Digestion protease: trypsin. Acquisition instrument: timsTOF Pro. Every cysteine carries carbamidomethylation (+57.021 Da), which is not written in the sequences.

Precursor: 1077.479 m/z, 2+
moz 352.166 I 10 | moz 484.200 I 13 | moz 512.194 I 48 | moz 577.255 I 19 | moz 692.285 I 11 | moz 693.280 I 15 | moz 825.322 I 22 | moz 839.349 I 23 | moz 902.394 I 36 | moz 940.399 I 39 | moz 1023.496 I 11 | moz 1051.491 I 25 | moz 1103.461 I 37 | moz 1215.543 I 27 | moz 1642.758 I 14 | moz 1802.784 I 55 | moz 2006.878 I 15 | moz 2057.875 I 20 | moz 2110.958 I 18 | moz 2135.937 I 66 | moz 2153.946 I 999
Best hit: FGFCPSELLYTFDGNSDGK [very strong]
Elemental formula: C97H136N22O32S; Share of listed intensity explained: 88%; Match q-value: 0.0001; From protein: Matrix metalloproteinase-9 (MMP9, B5X4C7); Measured neutral mass: 2152.943 Da; Residues the ladder does not order: G2-F3, P5-E7, G14-K19
What each peak is: {"577.255": "y6+", "692.285": "y7+", "839.349": "y8+", "940.399": "y9+", "1103.461": "y10+", "1642.758": "y15+", "1802.784": "y16+", "2006.878": "y18+", "352.166": "b3+", "512.194": "b4+", "825.322": "b7+", "1051.491": "b9+", "484.200": "a4+", "1023.496": "a9+", "2153.946": "prec+"}